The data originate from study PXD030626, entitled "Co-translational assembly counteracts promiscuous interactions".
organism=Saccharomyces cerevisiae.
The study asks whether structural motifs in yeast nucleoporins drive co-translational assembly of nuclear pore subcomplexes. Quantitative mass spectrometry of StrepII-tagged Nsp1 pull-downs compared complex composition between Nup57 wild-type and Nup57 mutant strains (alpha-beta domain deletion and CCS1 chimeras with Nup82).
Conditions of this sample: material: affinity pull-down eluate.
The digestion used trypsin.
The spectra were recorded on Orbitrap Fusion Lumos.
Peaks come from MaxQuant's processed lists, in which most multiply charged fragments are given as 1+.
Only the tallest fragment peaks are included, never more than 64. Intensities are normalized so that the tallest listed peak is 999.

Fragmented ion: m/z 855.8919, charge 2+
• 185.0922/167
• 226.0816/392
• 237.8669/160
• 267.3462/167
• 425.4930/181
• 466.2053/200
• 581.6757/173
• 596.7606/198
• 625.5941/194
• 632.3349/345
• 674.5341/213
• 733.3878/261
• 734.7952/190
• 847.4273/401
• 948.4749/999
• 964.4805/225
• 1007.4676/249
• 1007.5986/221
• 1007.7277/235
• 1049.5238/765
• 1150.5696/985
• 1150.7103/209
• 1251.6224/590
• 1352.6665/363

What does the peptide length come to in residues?
15 residues in total.

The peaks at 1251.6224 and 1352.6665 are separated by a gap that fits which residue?
The interval measures 101.0441 and matches threonine (T), residue mass 101.0477.

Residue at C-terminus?
Arginine (R).

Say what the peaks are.
y8	948.4749
y10	1150.5696
y9	1049.5238
y11	1251.6224
y7	847.4273
b2-H2O	226.0816
y12	1352.6665
y5	632.3349
y6	733.3878

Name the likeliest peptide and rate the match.
ENDTTTTTNTTLQDR (confident, 99%)

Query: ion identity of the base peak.
Peak at m/z 948.4749, assigned y8: the last 8 residues (TNTTLQDR), charge 1+.

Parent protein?
Transcriptional regulatory protein UME6 (UME6, P39001), residues 124 to 138.

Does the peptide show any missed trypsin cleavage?
There are none.